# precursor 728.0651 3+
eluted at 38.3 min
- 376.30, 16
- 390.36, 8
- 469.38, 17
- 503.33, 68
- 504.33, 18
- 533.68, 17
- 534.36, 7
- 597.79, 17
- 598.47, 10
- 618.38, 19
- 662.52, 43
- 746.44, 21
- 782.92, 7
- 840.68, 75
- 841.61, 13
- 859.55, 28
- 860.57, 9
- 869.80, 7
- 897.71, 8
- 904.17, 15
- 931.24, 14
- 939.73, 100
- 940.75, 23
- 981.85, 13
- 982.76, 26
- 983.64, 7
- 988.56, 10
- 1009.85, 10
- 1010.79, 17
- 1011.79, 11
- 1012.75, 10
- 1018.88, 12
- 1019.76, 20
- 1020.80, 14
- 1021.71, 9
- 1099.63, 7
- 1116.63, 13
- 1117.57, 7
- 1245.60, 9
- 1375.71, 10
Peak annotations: 376.30 -> b(1), 390.36 -> y(3), 469.38 -> b(3)^2, 503.33 -> y(4), 504.33 -> y(4) isotope, 618.38 -> y(5), 662.52 -> b(6)^2, 746.44 -> y(6), 782.92 -> b(8)^2, 840.68 -> b(9)^2, 859.55 -> y(7), 860.57 -> y(7) isotope, 904.17 -> y(12)^2, 988.56 -> y(8), 1099.63 -> y(9)-17, 1116.63 -> y(9), 1117.57 -> y(9) isotope, 1245.60 -> y(10)
Interpretation: [iTRAQ8plex]-AK[iTRAQ8plex]EEQELQDIQSR
Confidence: 0.99
Modified residues: an iTRAQ 8-plex tag on the N-terminus and an iTRAQ 8-plex tag on K2 | Formula: C78[13C]14H156N26[15N]2O32 | Matched intensity: 51% | Neutral mass: 2181.173 Da

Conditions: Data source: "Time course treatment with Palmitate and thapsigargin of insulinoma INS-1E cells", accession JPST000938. Sample origin: Rattus rattus. Experimental condition: material: INS-1E insulinoma cells; strain: INS-1E. Peptides were produced with trypsin as the protease. The instrument in this experiment was LTQ Orbitrap Velos; ions were fragmented by CID. The fragment scans are low resolution (about ±0.5 m/z).